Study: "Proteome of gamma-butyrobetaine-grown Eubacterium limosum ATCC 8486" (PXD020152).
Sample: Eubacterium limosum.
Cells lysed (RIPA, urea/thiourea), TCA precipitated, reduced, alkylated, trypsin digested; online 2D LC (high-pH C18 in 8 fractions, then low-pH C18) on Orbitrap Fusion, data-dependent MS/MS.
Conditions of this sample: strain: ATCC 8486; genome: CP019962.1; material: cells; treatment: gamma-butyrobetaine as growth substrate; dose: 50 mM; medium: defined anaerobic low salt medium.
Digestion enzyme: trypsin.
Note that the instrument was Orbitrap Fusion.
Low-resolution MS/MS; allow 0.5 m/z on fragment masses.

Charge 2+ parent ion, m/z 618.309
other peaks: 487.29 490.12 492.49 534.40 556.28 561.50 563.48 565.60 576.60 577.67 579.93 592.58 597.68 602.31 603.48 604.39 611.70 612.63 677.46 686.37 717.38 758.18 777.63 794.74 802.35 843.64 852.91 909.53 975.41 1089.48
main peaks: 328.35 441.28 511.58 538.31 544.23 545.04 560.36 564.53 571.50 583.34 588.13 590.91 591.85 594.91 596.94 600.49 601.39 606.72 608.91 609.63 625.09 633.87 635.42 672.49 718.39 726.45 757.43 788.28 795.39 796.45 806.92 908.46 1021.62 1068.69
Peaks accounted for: 534.40: y4, 635.42: y5, 795.39: y6, 908.46: y7, 1021.62: y8, 511.58: y8(2+), 328.35: b3, 441.28: b4, 975.41: b8, 1089.48: b9, 583.34: b5-18, 609.63: precursor-18(2+), 796.45: y6 iso1, 909.53: y7 iso1
First choice: VDILC[Carbamidomethyl]TC[Carbamidomethyl]LNK, probability 0.99
Formula: C51H90N14O17S2 | Theoretical neutral mass: 1234.6050 Da | Intensity explained: 36% | Bond coverage: 7 of 9